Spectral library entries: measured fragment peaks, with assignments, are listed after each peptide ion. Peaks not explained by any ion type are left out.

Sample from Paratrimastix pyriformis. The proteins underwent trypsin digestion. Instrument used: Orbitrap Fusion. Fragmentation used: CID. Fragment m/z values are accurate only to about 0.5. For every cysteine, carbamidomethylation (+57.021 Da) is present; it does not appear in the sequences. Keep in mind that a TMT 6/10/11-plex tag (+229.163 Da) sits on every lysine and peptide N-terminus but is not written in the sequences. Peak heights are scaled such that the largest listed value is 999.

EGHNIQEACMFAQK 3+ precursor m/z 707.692
[376.29, 667] (y1), [377.30, 243] (y1 M+1), [504.32, 498] (y2),
[519.41, 279] (b7 2+), [575.30, 614] (y3), [576.27, 215] (y3 M+1),
[634.83, 864] (b9 2+), [667.43, 259] (b4), [722.41, 503] (y4),
[774.20, 999] (b11 2+), [780.45, 511] (b5), [809.52, 615] (b12 2+)
Conf.: 99%

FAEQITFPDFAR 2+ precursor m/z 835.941
[377.25, 248] (b1), [393.29, 999] (y3), [394.34, 328] (y3 M+1),
[448.29, 238] (b2), [449.32, 91] (b2 M+1), [549.36, 123] (a3),
[577.23, 487] (b3), [578.22, 171] (b3 M+1), [605.29, 369] (y5),
[677.22, 72] (a4), [705.31, 664] (b4), [706.35, 227] (b4 M+1),
[752.30, 161] (y6), [818.45, 604] (b5), [819.50, 317] (b5 M+1),
[853.30, 269] (y7), [891.48, 65] (a6), [902.43, 233] (b6-NH3),
[919.45, 261] (b6), [966.48, 242] (y8), [1066.43, 250] (b7),
[1077.61, 68] (y9-NH3), [1094.56, 190] (y9), [1223.62, 115] (y10),
[1496.73, 99] (b11)
Conf.: 99%

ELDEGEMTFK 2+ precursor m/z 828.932
[359.28, 344] (b1), [376.18, 228] (y1), [587.28, 999] (b3),
[588.22, 498] (b3 M+1), [624.52, 190] (y3), [716.41, 268] (b4),
[755.37, 271] (y4), [756.32, 158] (y4 M+1), [902.31, 206] (b6),
[941.46, 352] (y6), [1033.62, 193] (b7), [1052.40, 213] (y7-H2O),
[1070.44, 406] (y7), [1298.76, 152] (y9)
Conf.: 99%

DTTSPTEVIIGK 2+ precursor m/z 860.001
[345.26, 223] (b1), [376.31, 126] (y1), [418.34, 89] (a2),
[433.30, 569] (y2), [434.23, 51] (y2 M+1), [446.29, 142] (b2),
[519.22, 62] (a3), [546.33, 537] (y3), [547.32, 299] (b3),
[616.24, 155] (b4-H2O), [634.34, 601] (b4), [659.40, 419] (y4),
[660.48, 58] (y4 M+1), [758.45, 269] (y5), [832.50, 103] (b6),
[851.00, 632] (p-H2O 2+), [887.72, 100] (y6), [933.58, 63] (a7),
[943.55, 36] (b7-H2O), [961.55, 527] (b7), [988.63, 55] (y7),
[1042.44, 37] (b8-H2O), [1060.60, 499] (b8), [1085.66, 999] (y8),
[1086.65, 188] (y8 M+1), [1154.84, 53] (y9-H2O), [1172.75, 357] (y9),
[1173.77, 674] (b9), [1273.82, 209] (y10), [1274.87, 47] (y10 M+1),
[1286.83, 481] (b10), [1287.81, 41] (b10 M+1), [1343.88, 88] (b11),
[1374.96, 261] (y11)
Conf.: 99%

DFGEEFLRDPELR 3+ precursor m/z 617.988
[288.14, 199] (y2), [345.22, 24] (b1), [440.96, 92] (y7-H2O 2+),
[514.24, 466] (y4), [515.36, 44] (y4 M+1), [523.24, 56] (y8 2+),
[587.85, 73] (y9 2+), [611.99, 42] (p-H2O 3+), [669.83, 999] (b9 2+),
[678.29, 65] (b4), [754.41, 28] (y12 2+), [782.91, 649] (b11 2+),
[807.33, 56] (b5), [839.29, 42] (b12 2+), [881.39, 22] (y7-NH3)
Conf.: 99%